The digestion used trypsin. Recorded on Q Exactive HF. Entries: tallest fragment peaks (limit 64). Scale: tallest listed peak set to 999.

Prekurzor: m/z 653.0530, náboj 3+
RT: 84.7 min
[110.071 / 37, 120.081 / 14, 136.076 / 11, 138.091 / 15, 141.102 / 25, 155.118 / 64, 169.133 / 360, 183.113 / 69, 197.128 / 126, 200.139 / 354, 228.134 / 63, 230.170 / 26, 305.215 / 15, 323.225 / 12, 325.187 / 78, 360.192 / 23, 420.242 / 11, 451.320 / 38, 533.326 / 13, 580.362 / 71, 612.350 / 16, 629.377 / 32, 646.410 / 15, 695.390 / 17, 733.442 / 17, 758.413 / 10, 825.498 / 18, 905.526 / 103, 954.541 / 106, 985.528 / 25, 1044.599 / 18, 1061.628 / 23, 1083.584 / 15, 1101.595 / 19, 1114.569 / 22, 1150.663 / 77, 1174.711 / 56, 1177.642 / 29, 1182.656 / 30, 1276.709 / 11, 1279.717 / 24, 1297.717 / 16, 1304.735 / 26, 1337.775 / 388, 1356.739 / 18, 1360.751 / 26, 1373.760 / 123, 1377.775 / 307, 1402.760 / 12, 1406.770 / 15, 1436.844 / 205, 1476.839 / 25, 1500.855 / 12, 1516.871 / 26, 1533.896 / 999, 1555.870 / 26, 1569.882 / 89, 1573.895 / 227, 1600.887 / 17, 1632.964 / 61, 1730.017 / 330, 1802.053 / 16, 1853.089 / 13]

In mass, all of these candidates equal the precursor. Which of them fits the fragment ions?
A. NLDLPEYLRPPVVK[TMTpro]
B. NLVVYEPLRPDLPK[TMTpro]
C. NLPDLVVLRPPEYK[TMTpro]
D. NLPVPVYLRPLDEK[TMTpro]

Option: D; peptide: NLPVPVYLRPLDEK[TMTpro]. Tally of matched b and y ions: 4 for A, 3 for B, 5 for C and 13 for D.

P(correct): 99%
Explained peaks: 1533.896 y10, 1337.775 y8, 169.133 PV-CO internal, 200.139 a2, 1730.017 y12, 1436.844 y9, 197.128 PV internal, 905.526 y5, 325.187 b3, 580.362 y2, 228.134 b2, 1632.964 y11, 1174.711 y7, 451.320 y1, 629.377 PVYLR internal, 1516.871 y10-NH3, 1360.751 b12-NH3, 360.192 PVY internal, 1061.628 y6, 1044.599 y6-NH3, 695.390 y3, 305.215 intact tag, 136.076 Y immonium